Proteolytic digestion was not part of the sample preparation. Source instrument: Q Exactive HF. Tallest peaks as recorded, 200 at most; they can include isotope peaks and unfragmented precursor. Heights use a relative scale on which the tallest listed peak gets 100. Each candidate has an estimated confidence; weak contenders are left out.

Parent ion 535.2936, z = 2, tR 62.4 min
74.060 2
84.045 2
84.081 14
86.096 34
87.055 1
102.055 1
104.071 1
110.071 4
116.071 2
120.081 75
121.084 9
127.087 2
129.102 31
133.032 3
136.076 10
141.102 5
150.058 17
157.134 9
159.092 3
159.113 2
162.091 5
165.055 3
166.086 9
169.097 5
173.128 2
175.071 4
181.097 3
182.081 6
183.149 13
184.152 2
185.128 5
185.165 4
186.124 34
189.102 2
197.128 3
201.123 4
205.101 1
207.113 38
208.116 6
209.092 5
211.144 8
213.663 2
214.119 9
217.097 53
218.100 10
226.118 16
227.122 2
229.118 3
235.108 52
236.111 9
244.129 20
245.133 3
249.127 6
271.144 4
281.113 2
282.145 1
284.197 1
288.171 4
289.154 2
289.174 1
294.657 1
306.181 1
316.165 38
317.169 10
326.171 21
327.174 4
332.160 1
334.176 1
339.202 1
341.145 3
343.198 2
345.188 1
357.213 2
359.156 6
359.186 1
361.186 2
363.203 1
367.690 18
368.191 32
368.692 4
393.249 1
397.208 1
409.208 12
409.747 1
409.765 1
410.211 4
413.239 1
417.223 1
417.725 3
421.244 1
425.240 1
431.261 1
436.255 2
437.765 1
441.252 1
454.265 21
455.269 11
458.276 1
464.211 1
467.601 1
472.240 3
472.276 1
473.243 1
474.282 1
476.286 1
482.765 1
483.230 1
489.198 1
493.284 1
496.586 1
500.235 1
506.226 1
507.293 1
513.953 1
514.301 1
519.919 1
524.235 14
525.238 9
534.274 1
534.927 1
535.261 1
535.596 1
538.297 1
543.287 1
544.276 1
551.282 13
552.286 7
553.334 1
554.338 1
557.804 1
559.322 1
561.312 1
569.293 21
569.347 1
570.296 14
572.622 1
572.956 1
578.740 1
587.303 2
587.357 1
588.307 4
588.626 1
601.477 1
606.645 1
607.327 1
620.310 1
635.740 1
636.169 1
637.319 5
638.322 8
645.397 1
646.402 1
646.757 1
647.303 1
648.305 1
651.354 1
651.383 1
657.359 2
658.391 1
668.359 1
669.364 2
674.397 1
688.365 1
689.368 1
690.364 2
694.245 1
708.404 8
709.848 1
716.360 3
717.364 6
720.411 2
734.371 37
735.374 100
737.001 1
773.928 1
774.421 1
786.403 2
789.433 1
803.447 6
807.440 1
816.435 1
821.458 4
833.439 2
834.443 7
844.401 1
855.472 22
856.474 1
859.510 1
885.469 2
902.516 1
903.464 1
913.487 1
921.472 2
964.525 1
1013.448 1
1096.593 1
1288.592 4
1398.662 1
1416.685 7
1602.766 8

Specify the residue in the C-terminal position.
Methionine, written M.

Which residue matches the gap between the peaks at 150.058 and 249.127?
The separation is 99.069, consistent with valine (V) at residue mass 99.068.

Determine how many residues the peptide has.
9 amino acid residues.

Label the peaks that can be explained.
y1	150.06
y2	249.13
b2	235.11
b3	363.20
b4	476.29
b5	607.33
b6	720.41
b7	821.46
y3-H2O	332.16
b2-H2O	217.10
b3-H2O	345.19
b4-H2O	458.28
b7-H2O	803.45
b8-H2O	902.52
a2	207.11
imm. T	74.06
imm. K-NH3	84.08
imm. L/I	86.10
imm. Y	136.08
a2 isotope	208.12
b2-H2O isotope	218.10
b2 isotope	236.11

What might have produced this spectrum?
1) YAKLMLTVM [0.99]
Another precursor seems to contribute: FSVPLDKDF (2+, m/z 534.27): y1 166.09, y2 281.11, b3 334.18, y3 409.21, y4 524.24, y5 637.32, y6 734.37, y7 833.44